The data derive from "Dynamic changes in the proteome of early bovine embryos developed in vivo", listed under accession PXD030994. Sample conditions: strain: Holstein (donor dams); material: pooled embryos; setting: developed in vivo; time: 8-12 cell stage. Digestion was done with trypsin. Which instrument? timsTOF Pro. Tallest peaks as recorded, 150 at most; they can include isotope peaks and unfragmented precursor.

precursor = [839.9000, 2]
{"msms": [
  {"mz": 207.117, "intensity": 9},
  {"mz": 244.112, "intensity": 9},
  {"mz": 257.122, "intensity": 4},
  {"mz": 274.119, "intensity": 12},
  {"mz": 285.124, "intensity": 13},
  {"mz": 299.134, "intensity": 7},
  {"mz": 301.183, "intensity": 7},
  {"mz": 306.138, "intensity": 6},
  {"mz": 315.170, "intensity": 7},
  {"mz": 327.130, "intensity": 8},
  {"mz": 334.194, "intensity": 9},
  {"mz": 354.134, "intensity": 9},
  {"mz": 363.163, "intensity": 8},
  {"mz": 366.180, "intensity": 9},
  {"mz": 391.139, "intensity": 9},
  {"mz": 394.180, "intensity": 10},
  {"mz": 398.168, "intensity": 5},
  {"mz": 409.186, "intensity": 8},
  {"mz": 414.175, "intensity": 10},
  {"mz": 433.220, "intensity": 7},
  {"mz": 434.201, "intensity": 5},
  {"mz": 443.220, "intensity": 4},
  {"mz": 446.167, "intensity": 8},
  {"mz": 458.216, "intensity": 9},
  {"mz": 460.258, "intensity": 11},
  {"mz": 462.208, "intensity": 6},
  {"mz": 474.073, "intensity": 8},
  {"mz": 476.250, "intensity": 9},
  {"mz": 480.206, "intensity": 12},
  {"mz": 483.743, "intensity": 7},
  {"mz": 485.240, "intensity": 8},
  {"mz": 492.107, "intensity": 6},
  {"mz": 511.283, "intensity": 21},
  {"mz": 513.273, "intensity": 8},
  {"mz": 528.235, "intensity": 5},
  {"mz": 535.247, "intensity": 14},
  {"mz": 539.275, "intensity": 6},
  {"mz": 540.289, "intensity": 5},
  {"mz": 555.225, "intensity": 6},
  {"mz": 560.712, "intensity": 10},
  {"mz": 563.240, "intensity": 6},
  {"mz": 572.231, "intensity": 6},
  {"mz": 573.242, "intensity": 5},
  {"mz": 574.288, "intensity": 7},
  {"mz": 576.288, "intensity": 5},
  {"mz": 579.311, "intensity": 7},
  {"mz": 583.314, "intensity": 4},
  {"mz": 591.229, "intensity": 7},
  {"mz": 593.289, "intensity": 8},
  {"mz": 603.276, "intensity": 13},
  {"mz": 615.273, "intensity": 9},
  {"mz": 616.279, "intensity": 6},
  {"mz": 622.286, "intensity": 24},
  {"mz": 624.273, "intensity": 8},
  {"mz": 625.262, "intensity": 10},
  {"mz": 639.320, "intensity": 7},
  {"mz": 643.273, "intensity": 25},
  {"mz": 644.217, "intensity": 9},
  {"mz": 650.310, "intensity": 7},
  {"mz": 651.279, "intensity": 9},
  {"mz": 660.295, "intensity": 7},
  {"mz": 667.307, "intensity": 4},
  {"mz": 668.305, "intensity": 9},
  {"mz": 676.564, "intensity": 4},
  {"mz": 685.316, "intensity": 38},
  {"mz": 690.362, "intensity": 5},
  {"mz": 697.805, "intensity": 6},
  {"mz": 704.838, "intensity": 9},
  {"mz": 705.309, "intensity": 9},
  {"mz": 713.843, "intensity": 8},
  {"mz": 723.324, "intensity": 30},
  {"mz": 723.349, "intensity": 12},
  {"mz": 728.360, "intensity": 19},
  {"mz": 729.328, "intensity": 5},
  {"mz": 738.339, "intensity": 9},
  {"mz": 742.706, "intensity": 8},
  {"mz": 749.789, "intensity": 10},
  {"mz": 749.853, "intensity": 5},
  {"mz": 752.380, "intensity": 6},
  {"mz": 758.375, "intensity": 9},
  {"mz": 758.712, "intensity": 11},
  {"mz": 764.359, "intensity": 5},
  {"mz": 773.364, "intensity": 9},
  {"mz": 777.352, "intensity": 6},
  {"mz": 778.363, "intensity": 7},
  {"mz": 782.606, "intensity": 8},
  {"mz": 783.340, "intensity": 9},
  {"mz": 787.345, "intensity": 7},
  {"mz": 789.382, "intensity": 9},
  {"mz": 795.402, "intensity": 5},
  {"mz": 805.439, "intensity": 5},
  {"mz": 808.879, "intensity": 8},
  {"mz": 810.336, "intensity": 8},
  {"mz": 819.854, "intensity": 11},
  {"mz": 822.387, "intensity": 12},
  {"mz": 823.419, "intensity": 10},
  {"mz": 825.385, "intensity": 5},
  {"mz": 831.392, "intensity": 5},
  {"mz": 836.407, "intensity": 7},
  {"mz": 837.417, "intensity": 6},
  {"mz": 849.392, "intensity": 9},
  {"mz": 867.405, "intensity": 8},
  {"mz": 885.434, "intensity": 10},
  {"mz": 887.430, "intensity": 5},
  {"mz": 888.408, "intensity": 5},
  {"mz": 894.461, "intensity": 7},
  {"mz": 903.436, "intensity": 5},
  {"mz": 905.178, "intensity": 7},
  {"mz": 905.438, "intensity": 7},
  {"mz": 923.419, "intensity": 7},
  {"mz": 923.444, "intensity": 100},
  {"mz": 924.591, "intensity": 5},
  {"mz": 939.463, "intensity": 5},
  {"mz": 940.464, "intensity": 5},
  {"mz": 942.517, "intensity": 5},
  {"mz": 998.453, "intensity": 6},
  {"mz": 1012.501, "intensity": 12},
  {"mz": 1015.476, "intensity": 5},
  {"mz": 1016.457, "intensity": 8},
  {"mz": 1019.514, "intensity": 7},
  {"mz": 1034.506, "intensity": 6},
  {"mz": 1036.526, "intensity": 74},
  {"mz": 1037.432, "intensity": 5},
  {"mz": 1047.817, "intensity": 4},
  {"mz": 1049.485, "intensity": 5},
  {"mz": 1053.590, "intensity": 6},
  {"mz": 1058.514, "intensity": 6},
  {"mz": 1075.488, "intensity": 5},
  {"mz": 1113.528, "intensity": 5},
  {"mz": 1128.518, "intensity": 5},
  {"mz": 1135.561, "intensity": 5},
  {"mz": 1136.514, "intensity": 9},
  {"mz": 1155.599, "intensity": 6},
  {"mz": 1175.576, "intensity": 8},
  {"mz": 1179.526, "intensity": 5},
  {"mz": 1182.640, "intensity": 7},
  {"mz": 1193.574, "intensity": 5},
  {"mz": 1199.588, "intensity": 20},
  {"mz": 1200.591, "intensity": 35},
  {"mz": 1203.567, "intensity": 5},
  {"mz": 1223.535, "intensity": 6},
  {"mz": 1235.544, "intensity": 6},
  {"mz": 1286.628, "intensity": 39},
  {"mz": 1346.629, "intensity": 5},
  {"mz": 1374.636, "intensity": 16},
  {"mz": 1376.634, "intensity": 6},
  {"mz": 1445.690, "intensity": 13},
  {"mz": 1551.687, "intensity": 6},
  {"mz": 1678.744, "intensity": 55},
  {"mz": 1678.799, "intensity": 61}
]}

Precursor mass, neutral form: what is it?
1677.785 Da. Working: subtract the proton mass 1.00728 from the m/z, then multiply by 2.

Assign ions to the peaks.
b3 = 306.14, b5 = 480.21, y4 = 535.25, a6 = 615.27, a6+i = 616.28, y5 = 622.29, b6-H2O = 625.26, b6 = 643.27, y6-H2O = 705.31, y13-H2O^2 = 713.84, y6 = 723.32, b7-H2O = 738.34, y14-NH3^2 = 749.85, y14^2 = 758.38, b8-H2O = 825.39, p-NH3^2 = 831.39, y7 = 836.41, y7+i = 837.42, y8-H2O = 905.44, y8 = 923.44, y9-NH3 = 1019.51, y9 = 1036.53, y10 = 1199.59, y11 = 1286.63, b13 = 1346.63

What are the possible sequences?
YAASSYLSLTSSDWK, probability 99%

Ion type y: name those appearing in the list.
y4, y5, y6, y7, y8, y9, y10, y11 and y14.

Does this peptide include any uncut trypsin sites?
No missed sites.